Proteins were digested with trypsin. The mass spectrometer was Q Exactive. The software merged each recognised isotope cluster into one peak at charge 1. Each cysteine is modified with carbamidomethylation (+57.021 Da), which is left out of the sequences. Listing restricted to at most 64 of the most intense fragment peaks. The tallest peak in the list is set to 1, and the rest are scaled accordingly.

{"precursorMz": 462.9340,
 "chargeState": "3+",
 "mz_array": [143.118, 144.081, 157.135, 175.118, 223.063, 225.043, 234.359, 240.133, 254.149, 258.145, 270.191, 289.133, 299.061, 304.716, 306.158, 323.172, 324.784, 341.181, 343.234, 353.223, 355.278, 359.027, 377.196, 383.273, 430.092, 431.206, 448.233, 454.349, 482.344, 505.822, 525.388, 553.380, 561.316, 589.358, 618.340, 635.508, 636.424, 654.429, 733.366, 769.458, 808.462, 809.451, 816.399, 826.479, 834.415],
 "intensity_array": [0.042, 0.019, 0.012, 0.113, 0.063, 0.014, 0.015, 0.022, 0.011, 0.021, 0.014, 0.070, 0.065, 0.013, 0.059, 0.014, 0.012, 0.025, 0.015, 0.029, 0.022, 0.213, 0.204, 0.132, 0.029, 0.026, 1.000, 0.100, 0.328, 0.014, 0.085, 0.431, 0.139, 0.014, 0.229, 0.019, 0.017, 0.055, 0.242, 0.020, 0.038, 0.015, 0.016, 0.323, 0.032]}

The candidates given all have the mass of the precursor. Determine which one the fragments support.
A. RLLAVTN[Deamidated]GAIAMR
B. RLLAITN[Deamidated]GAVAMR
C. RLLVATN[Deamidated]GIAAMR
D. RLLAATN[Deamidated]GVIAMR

Pick C, RLLVATN[Deamidated]GIAAMR. Matched b and y ions stand at 13 for A, 5 for B, 15 for C and 6 for D.

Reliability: confident, 99%
Matched peaks:
448.233,y4
553.380,b5
482.344,b4
826.479,b8
733.366,y7
618.340,y6
377.196,y3
561.316,y5
383.273,b3
175.118,y1
454.349,a4
525.388,a5
289.133,y2-NH3
306.158,y2
654.429,b6
808.462,b8-H2O
834.415,y8
431.206,y4-NH3
355.278,a3
769.458,b7
636.424,b6-H2O
816.399,y8-H2O
809.451,b8-NH3
270.191,b2